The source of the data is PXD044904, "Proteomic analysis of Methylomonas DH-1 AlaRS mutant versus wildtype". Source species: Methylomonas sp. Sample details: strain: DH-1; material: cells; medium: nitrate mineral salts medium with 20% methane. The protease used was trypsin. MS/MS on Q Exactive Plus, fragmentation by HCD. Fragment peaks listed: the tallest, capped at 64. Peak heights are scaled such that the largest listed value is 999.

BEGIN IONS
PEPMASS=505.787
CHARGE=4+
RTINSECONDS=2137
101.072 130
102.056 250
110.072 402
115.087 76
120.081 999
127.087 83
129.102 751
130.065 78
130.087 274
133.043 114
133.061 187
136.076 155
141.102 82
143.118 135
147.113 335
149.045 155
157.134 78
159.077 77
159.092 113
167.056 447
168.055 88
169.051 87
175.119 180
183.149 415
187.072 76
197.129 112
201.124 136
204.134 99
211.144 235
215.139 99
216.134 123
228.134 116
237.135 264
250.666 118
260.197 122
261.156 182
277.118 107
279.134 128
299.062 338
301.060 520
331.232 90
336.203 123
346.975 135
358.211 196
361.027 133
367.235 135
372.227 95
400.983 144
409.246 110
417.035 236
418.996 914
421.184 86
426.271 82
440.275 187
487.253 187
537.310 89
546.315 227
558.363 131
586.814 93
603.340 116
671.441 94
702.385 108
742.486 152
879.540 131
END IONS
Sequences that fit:
1) SKPIFEINPDHAIVQALK - high
Modified residues: none | Elemental formula: C93H150N24O26 | Share of listed intensity explained: 43% | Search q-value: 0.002 | Precursor neutral mass: 2019.119 Da | Order taken from the database: S1-K2, P3-I4, F5-E6, P9-D10, V14-Q15
Peak annotations:
101.072	Q immonium
102.056	E immonium
110.072	H immonium
120.081	F immonium
129.102	y1-H2O
130.087	y1-NH3
147.113	y1
216.134	b2
260.197	y2
331.232	y3
358.211	int PIF
409.246	b4-NH3
421.184	int PDHA
426.271	b4
440.275	y8^2
487.253	int PIFE
537.310	y10-H2O^2
546.315	y10^2
558.363	y5
603.340	y11^2
671.441	y6
702.385	b6
742.486	y7
879.540	y8